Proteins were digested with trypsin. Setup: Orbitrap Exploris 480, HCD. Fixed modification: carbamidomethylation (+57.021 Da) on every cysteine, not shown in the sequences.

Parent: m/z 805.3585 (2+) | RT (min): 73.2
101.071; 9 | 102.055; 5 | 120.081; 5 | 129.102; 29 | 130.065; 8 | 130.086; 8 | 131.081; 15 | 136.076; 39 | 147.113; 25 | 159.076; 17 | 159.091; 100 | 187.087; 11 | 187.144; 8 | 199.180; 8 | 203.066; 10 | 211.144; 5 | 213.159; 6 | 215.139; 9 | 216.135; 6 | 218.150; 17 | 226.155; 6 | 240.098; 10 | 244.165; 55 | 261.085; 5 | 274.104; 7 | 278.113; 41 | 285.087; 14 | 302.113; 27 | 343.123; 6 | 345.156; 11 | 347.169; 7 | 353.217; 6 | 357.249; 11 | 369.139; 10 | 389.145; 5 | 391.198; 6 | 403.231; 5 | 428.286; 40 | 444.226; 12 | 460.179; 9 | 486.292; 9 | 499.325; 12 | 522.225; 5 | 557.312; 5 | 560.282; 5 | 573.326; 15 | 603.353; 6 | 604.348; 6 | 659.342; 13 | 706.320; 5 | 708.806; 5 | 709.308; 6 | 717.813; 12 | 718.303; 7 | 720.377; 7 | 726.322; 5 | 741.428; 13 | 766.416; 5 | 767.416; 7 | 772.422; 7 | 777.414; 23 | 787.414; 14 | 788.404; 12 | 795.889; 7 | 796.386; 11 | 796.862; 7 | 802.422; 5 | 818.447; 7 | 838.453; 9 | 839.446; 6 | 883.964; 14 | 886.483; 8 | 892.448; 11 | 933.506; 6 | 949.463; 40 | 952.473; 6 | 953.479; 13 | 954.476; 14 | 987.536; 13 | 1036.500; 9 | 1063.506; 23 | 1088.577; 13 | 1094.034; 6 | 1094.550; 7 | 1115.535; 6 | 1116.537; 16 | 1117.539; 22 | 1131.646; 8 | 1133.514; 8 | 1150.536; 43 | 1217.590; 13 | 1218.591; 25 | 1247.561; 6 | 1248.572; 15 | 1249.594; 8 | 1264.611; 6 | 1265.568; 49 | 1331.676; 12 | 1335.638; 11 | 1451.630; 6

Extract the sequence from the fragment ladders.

Precursor record: m/z 805.3585 | charge 2+ | neutral mass 1608.702 Da.

y ladder, starting at 19.018 for water plus a proton, read from the C-terminus:
y1 147.113: +128.095 = K
y2 244.165: +97.052 = P
y3 357.249: +113.084 = L/I
y4 486.292: +129.043 = E
y5 573.326: +87.034 = S
y7 777.414: +204.088 = maybe F + G; order not shown
y8 892.448: +115.034 = D
y9 949.463: +57.015 = G
y10 1063.506: +114.043 = N
y11 1150.536: +87.030 = S
y12 1265.568: +115.032 = D
y13 1451.630: +186.062 = W
Mass difference, last y ion to MH+: 158.08 = maybe A + S, or G + T; order not shown

b series, N-terminal end first, starting from the mass of a proton (1.007):
b2 159.076: +158.069 = maybe A + S, or G + T; order not shown
b3 345.156: +186.080 = W
b4 460.179: +115.023 = D

What the steps support is <gap 158.069>WDSNGD<gap 204.088>SELPK; they leave the rest open. Leu and Ile weigh the same, so both are written L.

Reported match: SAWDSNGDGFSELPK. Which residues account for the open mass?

158.069 Da is SA, whose residues add up to 158.069.
204.088 Da is GF, whose residues add up to 204.090.
Its calculated mass is 1608.706 Da, and the precursor gives 1608.702.

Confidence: very strong, 99%
Peak labels: 147.113 [y1], 244.165 [y2], 357.249 [y3], 486.292 [y4], 573.326 [y5], 777.414 [y7], 892.448 [y8], 949.463 [y9], 1063.506 [y10], 1150.536 [y11], 1265.568 [y12], 1451.630 [y13], 726.322 [y13 2+], 159.076 [b2], 345.156 [b3], 460.179 [b4], 129.102 [y1-H2O], 130.086 [y1-NH3], 226.155 [y2-H2O], 1133.514 [y11-NH3], 1247.561 [y12-H2O], 717.813 [y13-NH3 2+], 131.081 [a2], 389.145 [int WDS], 102.055 [imm(E)], 120.081 [imm(F)], 159.091 [imm(W)]
Likely also present: YNLTYDAYSLGAGAK (2+), giving 218.150 [y2], 278.113 [b2], 391.198 [b3], 403.231 [y5], 952.473 [y10], 1115.535 [y11]